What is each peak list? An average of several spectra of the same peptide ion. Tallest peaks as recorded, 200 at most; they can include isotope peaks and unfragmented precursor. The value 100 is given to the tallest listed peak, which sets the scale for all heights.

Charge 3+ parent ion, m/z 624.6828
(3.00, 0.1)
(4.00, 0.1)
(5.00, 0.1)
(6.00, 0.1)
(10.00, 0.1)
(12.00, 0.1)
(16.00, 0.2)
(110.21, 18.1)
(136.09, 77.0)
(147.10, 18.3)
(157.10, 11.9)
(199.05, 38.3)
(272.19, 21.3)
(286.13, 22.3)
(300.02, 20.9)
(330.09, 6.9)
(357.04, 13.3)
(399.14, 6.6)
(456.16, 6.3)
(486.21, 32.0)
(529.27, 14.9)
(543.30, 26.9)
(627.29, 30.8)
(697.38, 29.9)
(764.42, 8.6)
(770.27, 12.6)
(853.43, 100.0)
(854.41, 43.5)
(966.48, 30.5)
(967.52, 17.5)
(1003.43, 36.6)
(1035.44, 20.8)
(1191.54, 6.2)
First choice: PTVEAIASHIGVAPSGIPR
How sure: strong
Close rivals: none
Monoisotopic mass: 1871.0265 Da
Matched intensity: 53%
Cleavages seen: 6 of 18
Species: Zea mays
Residues the ladder does not order: P1-T2, V3-H9, G11-V12, A13-P14, S15-I17, P18-R19
Fragment ions: 110.21 is Imm-H, 157.10 is y1-H2O, 199.05 is b2, 272.19 is y2, 399.14 is a4, 529.27 is y5, 543.30 is y11-H2O(2+), 697.38 is y7, 853.43 is y9, 854.41 is y9 isotope, 966.48 is y10, 967.52 is y10 isotope

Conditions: This one is from Zea mays. The fragmentation method was HCD. Fragment masses are of low resolution, good to about 0.5 m/z.